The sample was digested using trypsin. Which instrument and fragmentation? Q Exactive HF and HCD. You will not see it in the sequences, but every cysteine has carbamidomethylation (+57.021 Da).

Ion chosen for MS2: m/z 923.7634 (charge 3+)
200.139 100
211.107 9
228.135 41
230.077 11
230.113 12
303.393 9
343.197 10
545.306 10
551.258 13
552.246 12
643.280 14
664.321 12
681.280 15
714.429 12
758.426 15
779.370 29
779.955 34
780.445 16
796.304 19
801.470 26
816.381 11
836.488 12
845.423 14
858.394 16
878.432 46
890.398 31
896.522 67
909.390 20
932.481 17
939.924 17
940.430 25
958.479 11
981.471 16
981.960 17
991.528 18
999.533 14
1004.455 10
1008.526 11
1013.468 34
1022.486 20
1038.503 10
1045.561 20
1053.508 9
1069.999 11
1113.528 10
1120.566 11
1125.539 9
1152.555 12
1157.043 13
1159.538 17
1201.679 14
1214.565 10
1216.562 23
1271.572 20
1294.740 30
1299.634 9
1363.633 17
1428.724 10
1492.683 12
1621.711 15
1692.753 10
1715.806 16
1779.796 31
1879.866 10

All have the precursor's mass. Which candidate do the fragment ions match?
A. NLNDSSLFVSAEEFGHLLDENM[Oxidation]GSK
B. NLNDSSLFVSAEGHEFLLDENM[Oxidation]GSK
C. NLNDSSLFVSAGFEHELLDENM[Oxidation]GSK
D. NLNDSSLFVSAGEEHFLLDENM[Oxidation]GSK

Selected: A, NLNDSSLFVSAEEFGHLLDENM[Oxidation]GSK. Number of matched b and y ions: 21 for A, 18 for B, 17 for C and 17 for D.

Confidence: firm, 99%
Peak assignments:
* 200.14 = a2
* 211.11 = b2-NH3
* 228.14 = b2
* 230.08 = internal-ND
* 552.25 = y5
* 681.28 = y6
* 796.30 = y7
* 858.39 = y16-CH4SO^2
* 890.40 = y16^2
* 909.39 = y8
* 939.92 = y17^2
* 940.43 = y17^2 13C
* 958.48 = y9-CH4SO
* 981.47 = y18-CH4SO^2
* 1004.46 = y9-H2O
* 1013.47 = y18^2
* 1022.49 = y9
* 1070.00 = y19^2
* 1113.53 = y20^2
* 1157.04 = y21^2
* 1159.54 = y10
* 1214.57 = y22^2
* 1216.56 = y11
* 1271.57 = y23^2
* 1299.63 = y12-CH4SO
* 1363.63 = y12
* 1492.68 = y13
* 1621.71 = y14
* 1692.75 = y15
* 1779.80 = y16